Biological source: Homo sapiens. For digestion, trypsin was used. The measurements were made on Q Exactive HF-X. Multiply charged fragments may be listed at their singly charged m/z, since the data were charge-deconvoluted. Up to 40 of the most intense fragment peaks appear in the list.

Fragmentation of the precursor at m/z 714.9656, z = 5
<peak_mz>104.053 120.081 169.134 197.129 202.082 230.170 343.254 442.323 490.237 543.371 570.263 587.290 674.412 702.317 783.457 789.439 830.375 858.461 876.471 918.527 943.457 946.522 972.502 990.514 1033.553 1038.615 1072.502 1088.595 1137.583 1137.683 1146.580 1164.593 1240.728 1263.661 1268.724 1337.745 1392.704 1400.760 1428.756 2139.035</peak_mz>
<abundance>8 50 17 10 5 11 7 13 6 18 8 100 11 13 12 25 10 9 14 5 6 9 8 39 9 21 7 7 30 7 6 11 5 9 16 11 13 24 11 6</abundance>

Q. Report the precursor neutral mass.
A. Mass (neutral) 3569.792 Da, computed as (m/z − 1.00728) × 5.

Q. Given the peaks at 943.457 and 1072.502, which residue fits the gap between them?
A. Spacing 129.045 -> glutamate (E), residue mass 129.043.

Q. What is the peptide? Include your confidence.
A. [+229.1629]-IVTMDSNFVPVNDK[+229.1629]YSMVELQDPNSNR - 99%

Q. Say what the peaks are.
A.
490.237,y_4
587.290,y_5
702.317,y_6
830.375,y_7
943.457,y_8
1072.502,y_9
2139.035,y_16
343.254,b_1
442.323,b_2
543.371,b_3
674.412,b_4
789.439,b_5
876.471,b_6
990.514,b_7
1137.583,b_8
570.263,y_5-NH3
858.461,b_6-H2O
972.502,b_7-H2O
169.134,int. VP-CO
197.129,int. VP
202.082,int. SN
783.457,int. PVNDK[+229.1629]
946.522,int. PVNDK[+229.1629]Y
104.053,immonium M
120.081,immonium F
230.170,intact tag

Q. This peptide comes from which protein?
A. Alpha-2-macroglobulin-like protein 1 (A2ML1, A8K2U0), residues 141 to 167.

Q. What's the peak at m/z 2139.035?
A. The signal at m/z 2139.035 is annotated y_16: the last 16 residues (NDKYSMVELQDPNSNR), charge 1+.